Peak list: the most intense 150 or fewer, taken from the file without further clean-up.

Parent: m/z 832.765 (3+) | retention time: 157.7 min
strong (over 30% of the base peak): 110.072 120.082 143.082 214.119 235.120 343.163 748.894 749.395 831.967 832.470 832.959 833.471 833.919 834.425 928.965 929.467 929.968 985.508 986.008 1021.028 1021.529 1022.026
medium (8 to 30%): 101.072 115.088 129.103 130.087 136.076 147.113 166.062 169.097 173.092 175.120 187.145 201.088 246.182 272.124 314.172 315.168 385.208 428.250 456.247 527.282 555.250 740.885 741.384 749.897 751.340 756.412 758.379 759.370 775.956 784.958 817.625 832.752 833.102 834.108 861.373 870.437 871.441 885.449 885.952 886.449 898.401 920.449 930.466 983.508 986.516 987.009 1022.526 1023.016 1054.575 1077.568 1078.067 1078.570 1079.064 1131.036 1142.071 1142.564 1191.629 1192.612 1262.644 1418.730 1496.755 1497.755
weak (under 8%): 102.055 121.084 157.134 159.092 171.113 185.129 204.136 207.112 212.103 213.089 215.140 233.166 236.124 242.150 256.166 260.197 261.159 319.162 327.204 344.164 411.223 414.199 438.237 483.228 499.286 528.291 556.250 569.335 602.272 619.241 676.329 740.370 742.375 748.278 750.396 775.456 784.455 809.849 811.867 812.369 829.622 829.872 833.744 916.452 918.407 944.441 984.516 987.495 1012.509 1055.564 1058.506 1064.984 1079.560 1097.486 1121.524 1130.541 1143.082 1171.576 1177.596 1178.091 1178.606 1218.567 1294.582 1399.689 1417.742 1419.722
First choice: AAAELALSC[Carbamidomethyl]LPHAHALNPNEIQR (prob. 99%)
Intensity explained: 54%; Backbone bonds with an ion: 13 of 22; Protein: Zinc finger SWIM domain-containing protein 8 (ZSWIM8, A7E2V4); Species: Homo sapiens; Precursor neutral mass: 2495.273 Da
Peak assignments: 101.072 [imm(Q)] | 102.055 [imm(E)] | 110.072 [imm(H)] | 115.088 [a2] | 143.082 [b2] | 157.134 [int(LA-CO)] | 173.092 [int(AE-CO)] | 175.120 [y1] | 185.129 [int(LA)] | 201.088 [int(AE)] | 212.103 [int(NP)] | 214.119 [b3] | 235.120 [int(PH)] | 236.124 [int(PH) M+1] | 242.150 [int(IQ)] | 272.124 [int(AAE)] | 314.172 [int(AEL)] | 315.168 [a4] | 343.163 [b4] | 344.164 [b4 M+1] | 385.208 [int(AAEL)] | 428.250 [a5] | 438.237 [b5-H2O] | 456.247 [b5] | 499.286 [a6] | 527.282 [b6] | 740.370 [y13-NH3(2+)] | 748.894 [y13(2+)] | 749.395 [y13(2+) M+1] | 749.897 [y13(2+) M+2] | 750.396 [y13(2+) M+3] | 756.412 [y6] | 870.437 [y7] | 871.441 [y7 M+1] | 885.449 [y15(2+)] | 885.952 [y15(2+) M+1] | 886.449 [y15(2+) M+2] | 920.449 [y16-NH3(2+)] | 928.965 [y16(2+)] | 929.467 [y16(2+) M+1] | 929.968 [y16(2+) M+2] | 930.466 [y16(2+) M+3] | 985.508 [y17(2+)] | 986.008 [y17(2+) M+1] | 986.516 [y17(2+) M+2] | 987.009 [y17(2+) M+3] | 1012.509 [y18-NH3(2+)] | 1021.028 [y18(2+)] | 1021.529 [y18(2+) M+1] | 1022.026 [y18(2+) M+2] | 1022.526 [y18(2+) M+3] | 1054.575 [y9] | 1077.568 [y19(2+)] | 1078.067 [y19(2+) M+1] | 1078.570 [y19(2+) M+2] | 1079.064 [y19(2+) M+3] | 1177.596 [y21(2+)] | 1178.091 [y21(2+) M+1] | 1191.629 [y10]

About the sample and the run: Sampled organism(s): Homo sapiens. Sample conditions: material: cells; extract: HLA class I bound peptides (immunoprecipitation); fraction: SCX fraction 3. Precursors were fragmented using HCD.